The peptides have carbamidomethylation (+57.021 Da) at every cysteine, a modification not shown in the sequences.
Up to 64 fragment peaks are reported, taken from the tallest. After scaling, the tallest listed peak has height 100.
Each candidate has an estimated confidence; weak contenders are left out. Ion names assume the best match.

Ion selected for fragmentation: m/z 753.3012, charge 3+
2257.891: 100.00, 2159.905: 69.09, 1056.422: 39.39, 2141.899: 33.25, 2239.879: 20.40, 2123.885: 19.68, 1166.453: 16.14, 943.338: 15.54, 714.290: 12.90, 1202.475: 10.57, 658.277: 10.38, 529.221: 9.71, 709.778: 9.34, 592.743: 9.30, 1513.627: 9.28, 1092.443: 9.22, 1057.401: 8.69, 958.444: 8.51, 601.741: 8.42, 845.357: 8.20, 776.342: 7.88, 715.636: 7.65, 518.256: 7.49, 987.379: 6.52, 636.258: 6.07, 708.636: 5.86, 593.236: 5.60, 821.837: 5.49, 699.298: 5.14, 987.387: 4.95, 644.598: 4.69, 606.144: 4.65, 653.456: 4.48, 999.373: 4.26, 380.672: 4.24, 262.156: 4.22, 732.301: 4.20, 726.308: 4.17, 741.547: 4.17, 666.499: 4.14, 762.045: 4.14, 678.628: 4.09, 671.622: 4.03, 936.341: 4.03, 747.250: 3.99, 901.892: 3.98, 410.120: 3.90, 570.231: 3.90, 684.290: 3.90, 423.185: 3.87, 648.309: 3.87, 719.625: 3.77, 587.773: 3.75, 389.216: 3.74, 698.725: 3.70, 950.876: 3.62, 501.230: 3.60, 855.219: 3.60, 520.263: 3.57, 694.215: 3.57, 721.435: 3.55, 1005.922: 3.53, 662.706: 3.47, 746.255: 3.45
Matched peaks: [(389.216, "y3"), (518.256, "y4"), (776.342, "y6"), (943.338, "y7"), (1056.422, "y8"), (592.743, "y9^2"), (636.258, "y10^2"), (709.778, "y11^2"), (726.308, "b6"), (987.387, "b8"), (1202.475, "b10"), (601.741, "b10^2"), (658.277, "b11^2"), (999.373, "b16^2"), (501.230, "y4-17"), (845.357, "y7-98"), (423.185, "y7-98^2"), (958.444, "y8-98"), (1057.401, "b9-17"), (1513.627, "b13-98"), (821.837, "b14-98^2"), (2257.891, "precursor")]
Shortlist:
1) ETQTHENM(+15.99)SQLS(+79.97)EEEQNK, 99%
Modifications: oxidation on M8 and phosphorylation on S12 | Elemental formula: C85H137N26O42PS | Monoisotopic mass: 2256.8842 Da | Mass error: -1.1 ppm | Intensity explained: 46% | Backbone bonds with an ion: 10 of 17 | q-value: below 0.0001 | Protein: Kanadaptin (SLC4A1AP, Q9BWU0) | Protein's organism: Homo sapiens | Measured neutral mass: 2256.882 Da | Residues the ladder does not order: E1-E6, N17-K18

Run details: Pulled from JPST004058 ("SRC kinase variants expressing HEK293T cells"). This sample is of Homo sapiens origin. Sample details: strain: HEK293T; material: cell lysate; extract: TiO2 phosphopeptide enrichment. Digest: trypsin.